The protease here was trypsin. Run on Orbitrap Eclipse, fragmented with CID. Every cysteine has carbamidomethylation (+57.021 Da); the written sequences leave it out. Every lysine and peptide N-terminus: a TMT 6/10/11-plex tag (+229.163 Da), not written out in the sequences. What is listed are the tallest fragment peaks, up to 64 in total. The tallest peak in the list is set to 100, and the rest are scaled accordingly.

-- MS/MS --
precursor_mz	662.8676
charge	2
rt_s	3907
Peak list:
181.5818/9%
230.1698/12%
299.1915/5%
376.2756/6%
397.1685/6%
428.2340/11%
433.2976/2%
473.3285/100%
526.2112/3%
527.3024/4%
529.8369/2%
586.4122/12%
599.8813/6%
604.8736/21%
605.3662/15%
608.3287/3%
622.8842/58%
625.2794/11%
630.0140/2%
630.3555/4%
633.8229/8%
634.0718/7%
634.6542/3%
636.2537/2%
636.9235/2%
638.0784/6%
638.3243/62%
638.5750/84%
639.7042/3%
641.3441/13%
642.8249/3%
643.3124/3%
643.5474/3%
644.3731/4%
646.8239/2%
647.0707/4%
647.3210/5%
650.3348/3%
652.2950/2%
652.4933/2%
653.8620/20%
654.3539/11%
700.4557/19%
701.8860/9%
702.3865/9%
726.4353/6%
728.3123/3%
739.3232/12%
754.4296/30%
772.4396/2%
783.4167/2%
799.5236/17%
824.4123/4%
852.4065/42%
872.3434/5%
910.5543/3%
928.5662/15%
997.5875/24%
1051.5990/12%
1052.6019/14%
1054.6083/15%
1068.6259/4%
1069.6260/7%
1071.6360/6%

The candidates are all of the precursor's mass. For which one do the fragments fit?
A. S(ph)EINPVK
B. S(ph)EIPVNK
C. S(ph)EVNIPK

C, i.e. S(ph)EVNIPK. Matched fragment ions of the b and y series: 5 for A, 5 for B and 11 for C.

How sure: 0.99
Peak assignments:
230.1698	intact tag
376.2756	y1
397.1685	b1
428.2340	b2-H3PO4
473.3285	y2
526.2112	b2
527.3024	b3-H3PO4
586.4122	y3
625.2794	b3
641.3441	b4-H3PO4
653.8620	prec-H2O²⁺
654.3539	prec-NH3²⁺
700.4557	y4
739.3232	b4
754.4296	b5-H3PO4
799.5236	y5
824.4123	a5
852.4065	b5
910.5543	y6-H2O
928.5662	y6